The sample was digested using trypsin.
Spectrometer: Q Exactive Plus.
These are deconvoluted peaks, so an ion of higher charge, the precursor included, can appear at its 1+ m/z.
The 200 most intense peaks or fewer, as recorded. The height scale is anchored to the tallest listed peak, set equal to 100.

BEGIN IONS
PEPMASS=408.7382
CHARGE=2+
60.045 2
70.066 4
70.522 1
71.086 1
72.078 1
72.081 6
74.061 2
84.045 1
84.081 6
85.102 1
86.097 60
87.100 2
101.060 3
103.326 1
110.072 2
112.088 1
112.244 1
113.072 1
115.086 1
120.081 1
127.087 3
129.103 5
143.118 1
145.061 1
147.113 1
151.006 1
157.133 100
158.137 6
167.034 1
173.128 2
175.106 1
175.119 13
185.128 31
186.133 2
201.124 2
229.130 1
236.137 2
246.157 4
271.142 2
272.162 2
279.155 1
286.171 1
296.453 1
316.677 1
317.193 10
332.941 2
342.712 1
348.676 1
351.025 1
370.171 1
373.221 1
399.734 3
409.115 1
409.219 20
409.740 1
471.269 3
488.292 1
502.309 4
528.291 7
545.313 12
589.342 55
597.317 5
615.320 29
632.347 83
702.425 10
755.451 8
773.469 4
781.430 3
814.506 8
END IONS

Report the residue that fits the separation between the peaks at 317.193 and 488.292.
It works out to 171.099, which fits lysine (K) with carbamylation (residue mass 171.101).

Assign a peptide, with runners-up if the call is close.
ALSGK(carb)AAR [probable, 90%]

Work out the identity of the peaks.
60.045 = imm S; 86.097 = imm L/I; 87.100 = imm L/I iso1; 112.088 = imm R-17; 145.061 = int SG; 157.133 = a2; 158.137 = a2 iso1; 173.128 = int LS-28; 175.119 = y1; 185.128 = b2; 186.133 = b2 iso1; 201.124 = int LS; 229.130 = y2-17; 236.137 = y4-17(2+); 246.157 = y2; 272.162 = b3; 316.677 = y6(2+); 317.193 = y3; 373.221 = y7(2+); 399.734 = p-18(2+); 471.269 = y4-17; 488.292 = y4; 528.291 = y5-17; 545.313 = y5; 615.320 = y6-17; 632.347 = y6

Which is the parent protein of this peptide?
Large ribosomal subunit protein bL19 (rplS, Q9HXQ2), residues 103 to 110.

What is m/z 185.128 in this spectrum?
Identity of m/z 185.128: b2 - the first 2 residues (AL), charge 1+.

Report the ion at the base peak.
The peak at m/z 157.133 is assigned to a2, which represents the first 2 residues (AL), charge 1+, minus CO.